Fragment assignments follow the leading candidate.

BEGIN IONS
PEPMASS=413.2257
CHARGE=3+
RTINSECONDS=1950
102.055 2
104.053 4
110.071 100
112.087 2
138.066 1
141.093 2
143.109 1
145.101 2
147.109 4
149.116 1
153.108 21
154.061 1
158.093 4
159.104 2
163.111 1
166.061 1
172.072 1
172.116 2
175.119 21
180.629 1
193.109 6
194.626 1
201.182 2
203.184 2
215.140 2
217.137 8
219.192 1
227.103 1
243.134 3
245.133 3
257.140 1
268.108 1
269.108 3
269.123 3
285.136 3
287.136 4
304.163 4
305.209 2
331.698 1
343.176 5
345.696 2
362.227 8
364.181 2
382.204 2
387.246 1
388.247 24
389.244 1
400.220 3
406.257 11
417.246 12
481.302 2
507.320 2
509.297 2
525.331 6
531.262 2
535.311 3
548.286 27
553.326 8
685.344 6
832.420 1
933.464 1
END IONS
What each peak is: y1 +R at 175.119, y2 +E at 304.163, y3 +L at 417.246, y4 +M at 548.286, y5 +H at 685.344, y5²⁺ at 343.176, y6 +F at 832.420, b1 +(itraq8)-T at 406.257, b2 +F at 553.326, b3²⁺ +H at 345.696, y1-NH3 at 158.093, y2-NH3 at 287.136, y3-NH3 at 400.220, y4-NH3 at 531.262, b2-H2O at 535.311, a2 at 525.331, internal LE-CO at 215.140, internal ML-CO at 217.137, internal LE at 243.134, internal ML at 245.133, internal FH-CO at 257.140, internal HM at 269.108, internal FH at 285.136, imm(E) at 102.055, imm(M) at 104.053, imm(H) at 110.071, imm(R-NH3) at 112.087
Peptide call: (itraq8)-TFHMLER
Posterior probability: 99%
Formula: C48[13C]7H88N15[15N]O14S; Theoretical neutral mass: 1236.6592 Da; Share of listed intensity explained: 69%; Cleavages seen: 6 of 6; Precursor neutral mass: 1236.655 Da

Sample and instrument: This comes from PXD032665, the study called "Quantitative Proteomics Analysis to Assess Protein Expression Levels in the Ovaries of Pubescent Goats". The sample was taken from Capra hircus. Recorded for this sample: strain: Anhui white goat; material: ovary; itraq mix: prepubertal and pubertal ovaries. The proteins were cleaved with trypsin. Acquisition instrument: Q Exactive HF.